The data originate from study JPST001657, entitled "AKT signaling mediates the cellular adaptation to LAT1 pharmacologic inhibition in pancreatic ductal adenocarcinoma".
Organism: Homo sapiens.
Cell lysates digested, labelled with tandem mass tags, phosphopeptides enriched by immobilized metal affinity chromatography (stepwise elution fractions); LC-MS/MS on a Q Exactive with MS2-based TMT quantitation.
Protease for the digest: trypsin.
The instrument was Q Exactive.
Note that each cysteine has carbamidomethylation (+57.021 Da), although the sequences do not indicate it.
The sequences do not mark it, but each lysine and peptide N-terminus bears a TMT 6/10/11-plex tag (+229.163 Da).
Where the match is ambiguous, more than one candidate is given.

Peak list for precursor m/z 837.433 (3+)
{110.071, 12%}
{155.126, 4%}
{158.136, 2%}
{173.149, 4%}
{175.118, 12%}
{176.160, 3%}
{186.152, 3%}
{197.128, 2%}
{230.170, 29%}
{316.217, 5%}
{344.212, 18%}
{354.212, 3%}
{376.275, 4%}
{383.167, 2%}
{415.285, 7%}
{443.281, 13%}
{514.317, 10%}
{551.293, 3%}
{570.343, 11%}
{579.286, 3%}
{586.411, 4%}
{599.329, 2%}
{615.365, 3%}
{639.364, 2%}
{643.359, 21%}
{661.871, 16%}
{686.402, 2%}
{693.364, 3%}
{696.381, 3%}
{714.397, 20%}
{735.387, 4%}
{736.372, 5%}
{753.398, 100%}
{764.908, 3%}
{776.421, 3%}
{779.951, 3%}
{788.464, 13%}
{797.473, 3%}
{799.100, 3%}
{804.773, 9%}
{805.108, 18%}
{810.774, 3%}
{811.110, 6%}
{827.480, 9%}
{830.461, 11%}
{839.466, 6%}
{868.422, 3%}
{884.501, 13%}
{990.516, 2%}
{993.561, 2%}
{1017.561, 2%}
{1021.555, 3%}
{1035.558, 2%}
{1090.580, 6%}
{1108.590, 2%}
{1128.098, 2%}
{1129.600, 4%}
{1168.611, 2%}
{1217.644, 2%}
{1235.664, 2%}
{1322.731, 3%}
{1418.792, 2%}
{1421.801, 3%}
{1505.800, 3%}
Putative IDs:
1) NVAEALGHS[Phospho]PKDPGGGGGPVR, 99%
Elemental formula: C99[13C]8H175N30[15N]2O35P; Theoretical neutral mass: 2509.2844 Da; Bond coverage: 13 of 20; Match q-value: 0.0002; Organism: Homo sapiens; Precursor neutral mass: 2509.277 Da; Residues whose order the peaks leave open: P10-K11, P13-G14, G15-V20
Peak identities: 175.118: y1, 599.329: y7, 753.398: y9, 868.422: y10, 1322.731: y12, 661.871: y12 2+, 344.212: b1, 443.281: b2, 514.317: b3, 643.359: b4, 714.397: b5, 827.480: b6, 884.501: b7, 1021.555: b8, 354.212: y3-NH3, 736.372: y9-NH3, 764.908: y14-H3PO4 2+, 696.381: b5-H2O, 1090.580: b9-H3PO4, 830.461: b12-H3PO4 2+, 316.217: a1, 415.285: a2, 615.365: a4, 686.402: a5, 993.561: a8, 804.773: precursor-H3PO4 3+, 197.128: internal PV, 383.167: internal PGGGGG, 570.343: internal PKD, 110.071: Imm-H, 230.170: intact tag, 805.108: precursor-H3PO4 3+ iso1